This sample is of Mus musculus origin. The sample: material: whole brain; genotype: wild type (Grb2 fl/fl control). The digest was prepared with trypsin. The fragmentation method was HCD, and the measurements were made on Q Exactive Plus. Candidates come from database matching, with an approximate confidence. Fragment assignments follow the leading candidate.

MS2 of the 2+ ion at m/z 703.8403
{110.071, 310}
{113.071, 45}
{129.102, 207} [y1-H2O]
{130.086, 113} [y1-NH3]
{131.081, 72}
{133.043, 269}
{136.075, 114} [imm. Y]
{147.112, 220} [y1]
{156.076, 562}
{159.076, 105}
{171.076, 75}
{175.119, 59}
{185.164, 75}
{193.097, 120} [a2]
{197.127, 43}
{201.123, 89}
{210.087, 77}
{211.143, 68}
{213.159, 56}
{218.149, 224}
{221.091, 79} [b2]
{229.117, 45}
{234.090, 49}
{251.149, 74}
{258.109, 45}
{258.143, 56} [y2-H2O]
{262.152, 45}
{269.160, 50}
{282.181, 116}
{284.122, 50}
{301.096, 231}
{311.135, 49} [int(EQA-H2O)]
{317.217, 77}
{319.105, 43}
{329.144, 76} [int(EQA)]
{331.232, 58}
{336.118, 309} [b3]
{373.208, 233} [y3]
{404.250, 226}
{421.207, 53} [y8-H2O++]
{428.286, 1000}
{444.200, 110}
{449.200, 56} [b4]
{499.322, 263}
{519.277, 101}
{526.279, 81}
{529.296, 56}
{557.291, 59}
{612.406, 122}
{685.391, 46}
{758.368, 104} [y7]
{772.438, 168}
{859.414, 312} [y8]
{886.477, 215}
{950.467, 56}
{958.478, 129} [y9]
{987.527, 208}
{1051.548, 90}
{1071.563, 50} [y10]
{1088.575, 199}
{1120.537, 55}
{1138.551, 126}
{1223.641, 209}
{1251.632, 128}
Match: GYDLVTGEQAPEK (firm, 99%)
PTMs: none; Calculated mass: 1405.6725 Da; Explained intensity: 26%; Bonds covered: 7 of 12; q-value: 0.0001; Neutral mass: 1405.666 Da; Residues the ladder does not order: G1-Y2, G7-A10, P11-E12